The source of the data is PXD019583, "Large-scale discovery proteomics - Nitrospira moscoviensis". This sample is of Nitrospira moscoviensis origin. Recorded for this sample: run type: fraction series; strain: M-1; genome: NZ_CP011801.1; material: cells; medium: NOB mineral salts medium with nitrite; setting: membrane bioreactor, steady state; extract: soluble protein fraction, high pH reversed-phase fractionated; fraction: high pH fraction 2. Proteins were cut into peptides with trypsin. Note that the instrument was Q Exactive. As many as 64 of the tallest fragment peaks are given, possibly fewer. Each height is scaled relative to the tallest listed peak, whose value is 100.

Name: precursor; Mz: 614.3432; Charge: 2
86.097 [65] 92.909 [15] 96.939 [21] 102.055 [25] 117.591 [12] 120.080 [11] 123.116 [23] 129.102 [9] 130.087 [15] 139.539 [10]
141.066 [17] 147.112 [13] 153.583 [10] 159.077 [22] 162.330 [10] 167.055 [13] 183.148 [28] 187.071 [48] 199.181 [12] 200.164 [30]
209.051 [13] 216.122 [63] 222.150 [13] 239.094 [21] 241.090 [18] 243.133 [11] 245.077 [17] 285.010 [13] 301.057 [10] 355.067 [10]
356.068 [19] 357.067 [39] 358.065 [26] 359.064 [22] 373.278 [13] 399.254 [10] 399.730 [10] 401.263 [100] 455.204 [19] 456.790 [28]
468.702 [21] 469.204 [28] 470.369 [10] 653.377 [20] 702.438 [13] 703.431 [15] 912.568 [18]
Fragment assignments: y1 +K = 147.112, y3 +LL = 373.278, y6 +ETV = 702.438, y8 +PL = 912.568, y8^2+ = 456.790, b2 +AD = 187.071, y1-H2O = 129.102, y1-NH3 = 130.087, a2 = 159.077, imm L/I = 86.097, imm E = 102.055
Possible identities:
#1 ADEPLETVLLK (confidence 0.99)
Monoisotopic mass: 1226.6758 Da; Precursor error: -3.2 ppm; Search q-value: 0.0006; Protein match: Uncharacterized protein (NITMOv2_0793, A0A0K2G8E1); Taxon: Nitrospira moscoviensis; Observed mass: 1226.672 Da